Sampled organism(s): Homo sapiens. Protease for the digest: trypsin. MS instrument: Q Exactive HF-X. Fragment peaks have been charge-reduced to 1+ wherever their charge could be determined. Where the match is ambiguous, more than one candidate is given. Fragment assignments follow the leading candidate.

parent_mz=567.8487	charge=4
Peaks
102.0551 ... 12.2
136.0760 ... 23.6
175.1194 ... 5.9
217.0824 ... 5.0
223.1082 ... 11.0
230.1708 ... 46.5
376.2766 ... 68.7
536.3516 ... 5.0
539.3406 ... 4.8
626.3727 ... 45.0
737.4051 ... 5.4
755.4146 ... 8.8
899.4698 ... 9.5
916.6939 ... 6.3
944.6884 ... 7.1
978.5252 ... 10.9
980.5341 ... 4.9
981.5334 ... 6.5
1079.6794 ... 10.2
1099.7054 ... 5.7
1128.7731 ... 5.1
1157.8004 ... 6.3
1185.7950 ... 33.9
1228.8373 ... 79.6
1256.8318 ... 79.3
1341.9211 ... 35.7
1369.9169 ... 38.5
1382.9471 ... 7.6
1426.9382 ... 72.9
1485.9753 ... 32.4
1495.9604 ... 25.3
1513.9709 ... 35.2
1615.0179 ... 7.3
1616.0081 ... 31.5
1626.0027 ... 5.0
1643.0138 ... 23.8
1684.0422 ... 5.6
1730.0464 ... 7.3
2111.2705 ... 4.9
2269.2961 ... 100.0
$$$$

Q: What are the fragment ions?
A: 102.0551 -> imm. E, 136.0760 -> imm. Y, 217.0824 -> int SE, 230.1708 -> tag ion, 376.2766 -> y1, 539.3406 -> y2, 626.3727 -> y3, 737.4051 -> y4-H2O, 755.4146 -> y4, 899.4698 -> y6, 916.6939 -> a2, 944.6884 -> b2, 1128.7731 -> b4, 1157.8004 -> a5, 1185.7950 -> b5, 1228.8373 -> a6, 1256.8318 -> b6, 1341.9211 -> a7, 1369.9169 -> b7, 1426.9382 -> b8, 1485.9753 -> a9, 1495.9604 -> b9-H2O, 1513.9709 -> b9, 1615.0179 -> a10, 1643.0138 -> b10, 1730.0464 -> b11

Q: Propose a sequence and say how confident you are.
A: (+229.16)-K(+229.16)K(+229.16)PSGALGSESYK(+229.16), probability 99%

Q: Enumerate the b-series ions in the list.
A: b2, b4, b5, b6, b7, b8, b9, b10 and b11.